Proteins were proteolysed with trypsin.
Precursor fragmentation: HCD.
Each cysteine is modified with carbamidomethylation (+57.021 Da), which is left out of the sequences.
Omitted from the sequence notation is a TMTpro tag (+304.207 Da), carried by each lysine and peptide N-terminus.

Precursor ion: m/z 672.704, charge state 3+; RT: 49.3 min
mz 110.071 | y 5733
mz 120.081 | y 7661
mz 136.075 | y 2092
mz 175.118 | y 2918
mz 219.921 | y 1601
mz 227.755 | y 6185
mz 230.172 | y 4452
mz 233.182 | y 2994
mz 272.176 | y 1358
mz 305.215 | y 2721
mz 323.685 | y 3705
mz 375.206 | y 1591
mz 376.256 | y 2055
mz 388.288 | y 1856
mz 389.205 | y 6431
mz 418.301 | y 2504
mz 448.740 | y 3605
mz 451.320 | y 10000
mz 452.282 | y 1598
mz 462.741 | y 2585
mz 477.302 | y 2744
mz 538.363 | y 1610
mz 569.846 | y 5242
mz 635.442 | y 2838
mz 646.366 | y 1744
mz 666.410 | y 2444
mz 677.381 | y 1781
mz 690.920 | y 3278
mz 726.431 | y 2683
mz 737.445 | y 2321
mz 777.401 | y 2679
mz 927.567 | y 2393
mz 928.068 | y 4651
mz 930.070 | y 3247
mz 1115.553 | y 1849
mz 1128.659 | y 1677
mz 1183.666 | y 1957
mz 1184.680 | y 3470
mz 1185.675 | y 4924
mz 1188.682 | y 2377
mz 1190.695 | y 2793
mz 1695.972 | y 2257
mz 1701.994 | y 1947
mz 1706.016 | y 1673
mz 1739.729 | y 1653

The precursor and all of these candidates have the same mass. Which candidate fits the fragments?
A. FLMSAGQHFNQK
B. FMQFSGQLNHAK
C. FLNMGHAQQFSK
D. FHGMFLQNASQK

Option: D; peptide: FHGMFLQNASQK. In terms of matched b and y ions, the counts are 2 for A, 2 for B, 2 for C and 9 for D.

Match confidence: secure
Fragment annotation:
  451.320 y1
  120.081 Imm-F
  389.205 b4++
  110.071 Imm-H
  323.685 b3++
  305.215 tag ion
  777.401 b4
  462.741 b5++
  666.410 y3
  737.445 y4
  646.366 b3
  452.282 b1